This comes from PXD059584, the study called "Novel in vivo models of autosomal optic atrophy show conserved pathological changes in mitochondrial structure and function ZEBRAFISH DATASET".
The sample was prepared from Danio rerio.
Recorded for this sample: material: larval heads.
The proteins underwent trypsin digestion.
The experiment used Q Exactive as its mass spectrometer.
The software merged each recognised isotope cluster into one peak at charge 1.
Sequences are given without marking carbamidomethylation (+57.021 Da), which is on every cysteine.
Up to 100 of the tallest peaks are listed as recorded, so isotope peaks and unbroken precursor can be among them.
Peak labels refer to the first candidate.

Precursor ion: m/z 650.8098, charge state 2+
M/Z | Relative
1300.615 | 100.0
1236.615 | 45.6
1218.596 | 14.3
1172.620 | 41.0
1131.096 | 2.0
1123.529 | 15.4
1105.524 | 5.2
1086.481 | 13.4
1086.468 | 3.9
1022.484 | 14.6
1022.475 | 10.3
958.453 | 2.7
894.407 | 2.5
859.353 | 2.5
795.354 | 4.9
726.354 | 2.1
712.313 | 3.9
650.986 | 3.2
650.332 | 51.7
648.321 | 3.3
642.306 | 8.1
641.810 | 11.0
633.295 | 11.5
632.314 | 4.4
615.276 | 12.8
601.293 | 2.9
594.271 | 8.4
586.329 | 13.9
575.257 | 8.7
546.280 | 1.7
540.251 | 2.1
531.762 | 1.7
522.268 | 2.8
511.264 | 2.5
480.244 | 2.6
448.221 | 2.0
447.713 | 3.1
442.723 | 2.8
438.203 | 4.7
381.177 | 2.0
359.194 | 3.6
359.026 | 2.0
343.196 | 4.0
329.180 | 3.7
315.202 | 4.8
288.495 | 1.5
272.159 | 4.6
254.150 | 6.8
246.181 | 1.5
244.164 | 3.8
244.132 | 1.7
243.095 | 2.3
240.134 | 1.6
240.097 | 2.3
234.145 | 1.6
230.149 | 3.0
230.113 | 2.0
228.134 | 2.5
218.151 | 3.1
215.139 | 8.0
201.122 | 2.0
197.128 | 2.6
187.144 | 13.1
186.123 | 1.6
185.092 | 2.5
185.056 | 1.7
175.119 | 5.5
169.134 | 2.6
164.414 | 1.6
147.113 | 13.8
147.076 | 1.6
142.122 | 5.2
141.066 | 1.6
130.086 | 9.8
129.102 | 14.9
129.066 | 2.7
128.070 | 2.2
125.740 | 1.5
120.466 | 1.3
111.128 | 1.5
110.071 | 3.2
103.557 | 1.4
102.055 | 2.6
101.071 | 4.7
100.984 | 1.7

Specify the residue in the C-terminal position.
The residue is lysine (K).

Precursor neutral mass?
Computed: 1299.605 Da. Method: (m/z − 1.00728) × 2.

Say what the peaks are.
y1 +K 147.11, y3 +SM(ox) 381.18, y4 +G 438.20, y5 +H 575.26, y6 +H 712.31, y7 +M(ox) 859.35, y10 +GAV 1086.48, y11^2+ +T 594.27, b2 +LT 215.14, b3 +G 272.16, b4 +A 343.20, b7 +VM(ox)H 726.35, y1-H2O 129.10, y1-NH3 130.09, y2-CH4SO 230.15, y5-CH4SO 511.26, y6-CH4SO 648.32, y7-CH4SO 795.35, y10-CH4SO 1022.48, y11-CH4SO 1123.53, b2-H2O 197.13, b3-H2O 254.15, a2 187.14, a3 244.16, a4 315.20, prec-H2O^2+ 641.81, prec 1300.62, int GAV 228.13, int TGA 230.11, int TGAV 329.18, imm H 110.07

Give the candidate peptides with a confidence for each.
LTGAVM(ox)HHGSM(ox)K, confident